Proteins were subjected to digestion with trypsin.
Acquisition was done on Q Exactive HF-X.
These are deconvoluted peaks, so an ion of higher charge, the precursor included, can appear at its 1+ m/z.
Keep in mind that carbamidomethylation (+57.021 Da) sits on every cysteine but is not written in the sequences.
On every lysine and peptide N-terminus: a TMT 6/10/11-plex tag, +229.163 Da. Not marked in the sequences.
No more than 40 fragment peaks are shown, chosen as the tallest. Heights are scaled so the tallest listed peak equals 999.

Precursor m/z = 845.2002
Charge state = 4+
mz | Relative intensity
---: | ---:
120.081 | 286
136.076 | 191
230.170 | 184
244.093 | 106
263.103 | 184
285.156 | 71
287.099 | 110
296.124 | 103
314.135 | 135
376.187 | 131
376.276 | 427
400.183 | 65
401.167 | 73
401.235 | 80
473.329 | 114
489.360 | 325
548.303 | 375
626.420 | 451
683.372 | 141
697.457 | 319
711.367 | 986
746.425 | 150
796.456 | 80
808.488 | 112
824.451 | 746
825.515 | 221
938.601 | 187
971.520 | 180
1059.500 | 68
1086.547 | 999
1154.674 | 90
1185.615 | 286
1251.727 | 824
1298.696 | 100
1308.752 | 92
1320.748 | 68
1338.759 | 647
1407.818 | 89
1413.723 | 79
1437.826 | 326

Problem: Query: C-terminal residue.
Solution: K, that is, lysine.

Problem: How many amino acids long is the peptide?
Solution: The peptide has 26 residues.

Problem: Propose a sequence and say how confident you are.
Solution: GNFYIFDVLDQDGNIVSPSEIQAHLK
Estimated confidence: secure, 99%
Next best: none close

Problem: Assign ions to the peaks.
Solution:
376.276,y1 +K
489.360,y2 +L
626.420,y3 +H
697.457,y4 +A
825.515,y5 +Q
938.601,y6 +I
1154.674,y8 +SE
1251.727,y9 +P
1338.759,y10 +S
1437.826,y11 +V
401.235,b2 +GN
548.303,b3 +F
711.367,b4 +Y
824.451,b5 +I
971.520,b6 +F
1086.547,b7 +D
1185.615,b8 +V
1298.696,b9 +L
1413.723,b10 +D
808.488,y5-NH3
1320.748,y10-H2O
683.372,a4
796.456,a5
244.093,internal DQ
263.103,internal FD
285.156,internal GNI
287.099,internal DGN
296.124,internal PSE-H2O
314.135,internal PSE
376.187,internal IFD
400.183,internal DGNI
401.167,internal SPSE
120.081,imm. F
136.076,imm. Y
230.170,tag ion

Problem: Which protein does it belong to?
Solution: Carnitine O-palmitoyltransferase 2, mitochondrial (CPT2, P23786), residues 249 to 274.

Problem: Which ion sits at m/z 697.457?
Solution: m/z 697.457: y4, the last 4 residues (AHLK), charge 1+.

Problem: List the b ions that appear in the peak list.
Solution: b2, b3, b4, b5, b6, b7, b8, b9 and b10.